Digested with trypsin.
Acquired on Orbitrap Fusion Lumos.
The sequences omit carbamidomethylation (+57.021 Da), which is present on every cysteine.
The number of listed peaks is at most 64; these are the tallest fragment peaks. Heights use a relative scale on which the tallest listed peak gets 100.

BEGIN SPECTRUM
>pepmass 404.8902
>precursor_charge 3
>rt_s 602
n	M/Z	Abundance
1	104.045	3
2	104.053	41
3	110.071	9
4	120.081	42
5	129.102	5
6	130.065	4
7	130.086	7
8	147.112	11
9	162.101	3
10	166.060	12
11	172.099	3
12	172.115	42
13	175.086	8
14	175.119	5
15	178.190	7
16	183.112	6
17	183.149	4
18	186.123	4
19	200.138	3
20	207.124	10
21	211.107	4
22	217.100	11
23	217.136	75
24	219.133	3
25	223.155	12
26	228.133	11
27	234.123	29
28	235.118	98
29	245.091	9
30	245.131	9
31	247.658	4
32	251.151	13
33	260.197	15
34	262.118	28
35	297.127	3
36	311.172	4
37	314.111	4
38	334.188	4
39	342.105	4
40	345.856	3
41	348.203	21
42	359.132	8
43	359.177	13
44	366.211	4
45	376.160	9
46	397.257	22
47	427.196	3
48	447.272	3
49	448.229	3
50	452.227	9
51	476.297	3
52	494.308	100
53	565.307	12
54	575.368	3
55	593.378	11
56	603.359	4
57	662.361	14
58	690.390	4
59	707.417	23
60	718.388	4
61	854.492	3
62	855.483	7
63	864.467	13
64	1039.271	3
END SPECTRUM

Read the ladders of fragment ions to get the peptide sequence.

Given a precursor m/z of 404.8902 and a charge of 3+, the neutral mass equals 1211.649 Da.

The y ions, taken from the C-terminus, build up from water plus a proton (19.018):
y1 147.112: +128.094 = K
y2 260.197: +113.085 = L/I
y3 397.257: +137.060 = H
y4 494.308: +97.051 = P
y5 593.378: +99.070 = V
y6 707.417: +114.039 = N
y7 854.492: +147.075 = F
MH+ - last y ion: 358.16 = residues left unassigned

Starting from a proton (1.007), the b series reads from the N-terminus:
b2 245.131: +244.124 = a mass that would fit F + P, or L/I + M
b3 359.177: +114.046 = N

From these steps alone: (244.124 Da)NFNVPHLK. I and L are not distinguished.

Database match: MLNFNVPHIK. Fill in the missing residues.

- ML: calculated 244.125, observed 244.124
Peptide mass: 1211.648 Da (calculated).

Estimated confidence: very strong, 99%
Marked peaks: y4 = 494.308 | PH internal = 235.118 | a2 = 217.136 | Imm-F = 120.081 | Imm-M = 104.053 | NF-CO internal = 234.123 | NF internal = 262.118 | y6 = 707.417 | y3 = 397.257 | PHI internal = 348.203 | y2 = 260.197 | b3 = 359.177 | HI internal = 251.151 | HI-CO internal = 223.155 | LN internal = 228.133 | y5 = 593.378 | y1 = 147.112 | PH-CO internal = 207.124 | Imm-H = 110.071 | NFN internal = 376.160 | b2 = 245.131 | y1-NH3 = 130.086 | y1-H2O = 129.102 | VPH internal = 334.188 | y4²⁺ = 247.658 | NVP internal = 311.172 | y6-NH3 = 690.390 | y7 = 854.492 | NVPH internal = 448.229 | y4-H2O = 476.297 | LN-CO internal = 200.138 | VPHI internal = 447.272